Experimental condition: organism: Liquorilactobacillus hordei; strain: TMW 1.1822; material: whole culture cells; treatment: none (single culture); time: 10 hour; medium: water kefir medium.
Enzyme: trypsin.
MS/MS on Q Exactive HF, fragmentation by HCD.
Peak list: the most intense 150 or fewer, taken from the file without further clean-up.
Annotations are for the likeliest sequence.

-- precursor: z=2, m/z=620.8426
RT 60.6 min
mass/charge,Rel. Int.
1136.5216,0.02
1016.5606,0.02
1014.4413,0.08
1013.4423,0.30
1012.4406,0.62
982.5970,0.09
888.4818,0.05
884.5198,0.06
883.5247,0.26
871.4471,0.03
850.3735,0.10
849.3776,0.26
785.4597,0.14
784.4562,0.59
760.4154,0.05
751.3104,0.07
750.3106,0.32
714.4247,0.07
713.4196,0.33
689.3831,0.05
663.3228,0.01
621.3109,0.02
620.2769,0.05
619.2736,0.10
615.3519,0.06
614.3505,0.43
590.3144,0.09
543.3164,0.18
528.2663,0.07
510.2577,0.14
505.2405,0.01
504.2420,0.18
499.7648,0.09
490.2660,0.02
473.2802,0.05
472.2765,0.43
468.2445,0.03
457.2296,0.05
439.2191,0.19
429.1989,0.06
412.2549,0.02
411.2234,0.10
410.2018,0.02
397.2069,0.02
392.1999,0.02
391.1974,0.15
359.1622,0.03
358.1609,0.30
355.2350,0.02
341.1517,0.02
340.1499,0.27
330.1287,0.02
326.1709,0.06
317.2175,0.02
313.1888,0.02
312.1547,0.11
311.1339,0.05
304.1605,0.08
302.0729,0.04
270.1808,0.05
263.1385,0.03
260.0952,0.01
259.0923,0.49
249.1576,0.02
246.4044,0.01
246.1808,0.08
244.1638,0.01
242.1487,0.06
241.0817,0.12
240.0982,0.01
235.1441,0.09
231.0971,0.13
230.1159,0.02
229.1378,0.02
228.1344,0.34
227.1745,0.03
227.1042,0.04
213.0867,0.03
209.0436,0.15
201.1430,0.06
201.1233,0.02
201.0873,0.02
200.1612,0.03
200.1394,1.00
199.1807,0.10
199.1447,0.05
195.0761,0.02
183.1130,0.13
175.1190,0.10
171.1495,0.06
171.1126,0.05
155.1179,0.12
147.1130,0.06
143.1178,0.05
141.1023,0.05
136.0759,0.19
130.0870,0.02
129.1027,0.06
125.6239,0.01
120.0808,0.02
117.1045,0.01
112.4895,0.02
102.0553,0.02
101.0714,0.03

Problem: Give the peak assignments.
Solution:
* 147.1130 = y1
* 246.1808 = y2
* 472.2765 = y4
* 543.3164 = y5
* 614.3505 = y6
* 713.4196 = y7
* 784.4562 = y8
* 883.5247 = y9
* 982.5970 = y10
* 259.0923 = b2
* 358.1609 = b3
* 457.2296 = b4
* 528.2663 = b5
* 129.1027 = y1-H2O
* 130.0870 = y1-NH3
* 241.0817 = b2-H2O
* 340.1499 = b3-H2O
* 439.2191 = b4-H2O
* 510.2577 = b5-H2O
* 102.0553 = a1
* 231.0971 = a2
* 143.1178 = internal-VA-CO
* 171.1126 = internal-VA
* 171.1495 = internal-VV-CO
* 199.1447 = internal-VV
* 227.1042 = internal-PE
* 242.1487 = internal-AVA
* 270.1808 = internal-VVA
* 313.1888 = internal-AVAA
* 326.1709 = internal-PEV
* 397.2069 = internal-APEV
* 260.0952 = b2 isotope
* 341.1517 = b3-H2O isotope
* 359.1622 = b3 isotope
* 473.2802 = y4 isotope
* 615.3519 = y6 isotope
* 714.4247 = y7 isotope
* 785.4597 = y8 isotope

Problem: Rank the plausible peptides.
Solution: EEVVAVAAPEVK
Estimated confidence: high, 99%
Probably co-isolated: NIYVMDAEER/2 at m/z 620.29, with y1 175.1190, b2 228.1344, y2 304.1605, b3 391.1974, b4 490.2660, y4 504.2420, b5 621.3109, y6 750.3106, y7 849.3776, y8 1012.4406